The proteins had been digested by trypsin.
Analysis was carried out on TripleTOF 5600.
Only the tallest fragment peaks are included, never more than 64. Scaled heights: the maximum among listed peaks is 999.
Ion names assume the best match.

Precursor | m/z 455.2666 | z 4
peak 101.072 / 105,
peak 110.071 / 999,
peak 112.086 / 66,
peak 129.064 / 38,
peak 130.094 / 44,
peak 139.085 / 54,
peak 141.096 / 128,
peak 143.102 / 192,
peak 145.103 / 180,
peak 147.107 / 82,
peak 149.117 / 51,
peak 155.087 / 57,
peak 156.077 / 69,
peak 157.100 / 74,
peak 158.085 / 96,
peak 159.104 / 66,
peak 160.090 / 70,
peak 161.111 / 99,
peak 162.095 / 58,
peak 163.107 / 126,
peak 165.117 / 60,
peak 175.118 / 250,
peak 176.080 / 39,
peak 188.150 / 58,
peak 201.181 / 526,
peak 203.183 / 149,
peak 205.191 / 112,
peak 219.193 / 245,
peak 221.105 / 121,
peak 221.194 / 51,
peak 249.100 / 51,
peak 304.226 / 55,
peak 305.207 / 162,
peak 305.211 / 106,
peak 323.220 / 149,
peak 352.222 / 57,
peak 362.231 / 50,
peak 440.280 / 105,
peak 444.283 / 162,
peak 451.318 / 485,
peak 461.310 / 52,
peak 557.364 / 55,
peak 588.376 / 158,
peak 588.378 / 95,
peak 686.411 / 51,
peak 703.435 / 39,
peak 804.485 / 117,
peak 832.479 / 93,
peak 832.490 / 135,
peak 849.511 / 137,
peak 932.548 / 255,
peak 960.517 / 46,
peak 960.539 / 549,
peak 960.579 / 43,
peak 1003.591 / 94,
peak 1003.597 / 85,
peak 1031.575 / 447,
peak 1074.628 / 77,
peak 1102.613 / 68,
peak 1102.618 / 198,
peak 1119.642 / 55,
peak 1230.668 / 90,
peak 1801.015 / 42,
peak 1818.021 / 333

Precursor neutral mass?
Using (m/z − 1.00728) × 4, the mass is 1817.037 Da.

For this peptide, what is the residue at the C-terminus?
Lysine (K).

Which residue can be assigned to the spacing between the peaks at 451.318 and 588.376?
The spacing of 137.058 matches histidine (H), whose residue mass is 137.059.

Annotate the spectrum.
101.072 Imm-Q
110.071 Imm-H
112.086 Imm-R-17
305.211 cleaved tag
352.222 b3(2+)
451.318 y1
461.310 b1
557.364 b2-17
588.376 y2
686.411 b3-17
703.435 b3
804.485 a4
832.479 b4
932.548 a5
960.539 b5
1031.575 b6
1102.618 b7
1230.668 b8

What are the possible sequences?
1. [iTRAQ8plex]-RLEEQAAQHK[iTRAQ8plex] [0.99]

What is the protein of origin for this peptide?
Plectin (PLEC, Q15149), residues 2016 to 2025.

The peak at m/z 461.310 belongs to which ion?
mz=461.310; ion=b1; description=the first residue (R), charge 1+